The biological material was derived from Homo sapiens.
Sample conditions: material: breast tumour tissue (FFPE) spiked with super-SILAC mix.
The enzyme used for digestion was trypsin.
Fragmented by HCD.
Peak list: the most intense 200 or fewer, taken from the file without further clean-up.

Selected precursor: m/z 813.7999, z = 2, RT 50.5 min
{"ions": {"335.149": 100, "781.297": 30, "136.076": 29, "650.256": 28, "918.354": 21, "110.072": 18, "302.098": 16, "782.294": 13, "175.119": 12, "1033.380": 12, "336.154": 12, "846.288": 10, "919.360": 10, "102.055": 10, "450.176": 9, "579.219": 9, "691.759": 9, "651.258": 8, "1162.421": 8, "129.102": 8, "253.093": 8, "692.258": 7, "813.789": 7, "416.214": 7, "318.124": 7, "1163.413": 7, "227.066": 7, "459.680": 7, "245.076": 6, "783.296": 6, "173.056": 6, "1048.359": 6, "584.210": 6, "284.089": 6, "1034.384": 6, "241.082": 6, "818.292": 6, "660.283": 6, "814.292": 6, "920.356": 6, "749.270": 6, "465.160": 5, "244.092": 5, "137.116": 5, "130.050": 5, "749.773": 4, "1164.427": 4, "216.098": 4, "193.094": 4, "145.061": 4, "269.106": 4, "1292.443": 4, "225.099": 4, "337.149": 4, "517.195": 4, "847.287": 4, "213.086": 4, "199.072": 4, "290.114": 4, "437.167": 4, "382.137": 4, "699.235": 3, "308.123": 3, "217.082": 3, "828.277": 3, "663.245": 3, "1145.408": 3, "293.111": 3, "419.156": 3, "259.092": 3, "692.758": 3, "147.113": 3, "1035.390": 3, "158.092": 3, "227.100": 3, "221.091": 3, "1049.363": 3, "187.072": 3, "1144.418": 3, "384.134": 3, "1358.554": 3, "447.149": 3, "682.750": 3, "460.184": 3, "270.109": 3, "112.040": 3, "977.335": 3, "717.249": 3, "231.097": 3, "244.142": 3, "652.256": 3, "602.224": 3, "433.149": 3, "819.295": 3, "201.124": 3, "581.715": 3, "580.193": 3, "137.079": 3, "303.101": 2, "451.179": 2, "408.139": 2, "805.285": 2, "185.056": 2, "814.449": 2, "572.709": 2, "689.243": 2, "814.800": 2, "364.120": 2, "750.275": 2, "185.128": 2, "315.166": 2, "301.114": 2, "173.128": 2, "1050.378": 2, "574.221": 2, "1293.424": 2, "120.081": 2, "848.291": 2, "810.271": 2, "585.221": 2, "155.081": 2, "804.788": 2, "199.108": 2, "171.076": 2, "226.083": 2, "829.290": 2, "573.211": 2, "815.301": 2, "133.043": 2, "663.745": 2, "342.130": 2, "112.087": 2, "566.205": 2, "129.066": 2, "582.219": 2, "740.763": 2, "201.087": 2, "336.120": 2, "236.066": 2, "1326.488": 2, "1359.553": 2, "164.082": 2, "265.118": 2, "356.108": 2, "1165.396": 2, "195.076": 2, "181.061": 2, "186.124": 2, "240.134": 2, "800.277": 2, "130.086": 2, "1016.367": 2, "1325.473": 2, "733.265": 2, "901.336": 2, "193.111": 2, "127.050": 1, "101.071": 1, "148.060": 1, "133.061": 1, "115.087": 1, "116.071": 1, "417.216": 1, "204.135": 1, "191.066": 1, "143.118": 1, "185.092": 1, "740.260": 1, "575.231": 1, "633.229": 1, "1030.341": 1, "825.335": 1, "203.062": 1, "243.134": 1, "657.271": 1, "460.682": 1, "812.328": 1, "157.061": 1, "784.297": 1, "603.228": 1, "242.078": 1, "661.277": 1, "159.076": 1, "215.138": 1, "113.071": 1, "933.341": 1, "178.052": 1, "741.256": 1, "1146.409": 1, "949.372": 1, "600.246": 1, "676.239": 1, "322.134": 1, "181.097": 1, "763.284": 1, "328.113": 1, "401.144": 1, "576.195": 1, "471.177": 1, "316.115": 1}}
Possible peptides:
- [Carbamyl]-SNGYEDHMAEDC[Carbamidomethyl]R: 0.99
Molecular formula: C62H91N21O27S2 | Calculated mass: 1625.5835 Da | Error: +1.1 ppm | Protein: ELAV-like protein 1 (ELAVL1, Q15717) | Position in protein: 2-14 | Species: Homo sapiens | Observed mass: 1625.585 Da
Fragment assignments:
E immonium: 102.055
H immonium: 110.072
R-NH3 immonium: 112.087
C(cam) immonium: 133.043
Y immonium: 136.076
Y immonium+i: 137.079
y1-NH3: 158.092
y1: 175.119
AE internal: 201.087
ED-CO internal: 217.082
GY internal: 221.091
DH-CO internal: 225.099
ED-H2O internal: 227.066
ED internal: 245.076
DH internal: 253.093
YE-CO internal: 265.118
HM internal: 269.106
YE internal: 293.111
AED internal: 316.115
y2-NH3: 318.124
y2: 335.149
y2+i: 336.154
EDH internal: 382.137
DHM internal: 384.134
YED internal: 408.139
y3-NH3: 433.149
y3: 450.176
y3+i: 451.179
y7(2+): 459.680
y7(2+)+i: 460.184
y7(2+)+2i: 460.682
GYED internal: 465.160
y8(2+): 517.195
y9-H2O(2+): 572.709
y9-H2O(2+)+i: 573.211
y4: 579.219
y9(2+): 581.715
y9(2+)+i: 582.219
y5-NH3: 633.229
y5: 650.256
y5+i: 651.258
y5+2i: 652.256
y10(2+): 663.245
y10(2+)+i: 663.745
y11-H2O(2+): 682.750
y11(2+): 691.759
y11(2+)+i: 692.258
y11(2+)+2i: 692.758
y12-NH3(2+): 740.260
y12-NH3(2+)+i: 740.763
y6-H2O: 763.284
y6: 781.297
y6+i: 782.294
y6+2i: 783.296
y6+3i: 784.297
parent-H2O(2+): 804.788
parent-NH3(2+): 805.285
y7-NH3: 901.336
y7: 918.354
y7+i: 919.360
y7+2i: 920.356
b8: 977.335
y8: 1033.380
y8+i: 1034.384
y8+2i: 1035.390
y9-H2O: 1144.418
y9-NH3: 1145.408
y9-NH3+i: 1146.409
y9: 1162.421
b11: 1292.443
y10: 1325.473
y10+i: 1326.488